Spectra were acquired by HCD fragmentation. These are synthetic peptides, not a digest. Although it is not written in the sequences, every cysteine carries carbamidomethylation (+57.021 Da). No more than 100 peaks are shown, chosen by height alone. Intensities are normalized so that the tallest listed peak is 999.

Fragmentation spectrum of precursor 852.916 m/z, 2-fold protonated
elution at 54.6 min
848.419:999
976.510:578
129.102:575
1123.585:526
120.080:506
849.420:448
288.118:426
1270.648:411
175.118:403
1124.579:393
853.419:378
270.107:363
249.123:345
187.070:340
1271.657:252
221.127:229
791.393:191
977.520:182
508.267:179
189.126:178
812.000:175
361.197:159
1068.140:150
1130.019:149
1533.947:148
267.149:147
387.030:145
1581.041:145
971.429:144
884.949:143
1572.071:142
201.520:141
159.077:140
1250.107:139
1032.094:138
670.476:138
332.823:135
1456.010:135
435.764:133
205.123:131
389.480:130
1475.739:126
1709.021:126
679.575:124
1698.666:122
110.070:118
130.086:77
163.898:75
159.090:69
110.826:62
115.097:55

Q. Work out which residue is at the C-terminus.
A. Residue: arginine (R).

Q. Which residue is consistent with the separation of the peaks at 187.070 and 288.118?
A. The residue matching the gap of 101.048 is threonine (T), residue mass 101.048.

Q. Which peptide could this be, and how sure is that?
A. GETFFFKGPWFWR
Estimated probability: 99%

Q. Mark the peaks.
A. F immonium at 120.080; a2 at 159.077; W immonium at 159.090; y1 at 175.118; b2 at 187.070; TF-CO internal at 221.127; TF internal at 249.123; b3-H2O at 270.107; b3 at 288.118; y2 at 361.197; y3 at 508.267; y5 at 791.393; y6 at 848.419; y6 isotope at 849.420; y7 at 976.510; y7 isotope at 977.520; y8 at 1123.585; y8 isotope at 1124.579; y9 at 1270.648; y9 isotope at 1271.657

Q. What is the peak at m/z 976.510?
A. The annotation at m/z 976.510 is y7, which stands for the last 7 residues (KGPWFWR), charge 1+.

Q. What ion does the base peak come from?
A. Peak at m/z 848.419, assigned y6: the last 6 residues (GPWFWR), charge 1+.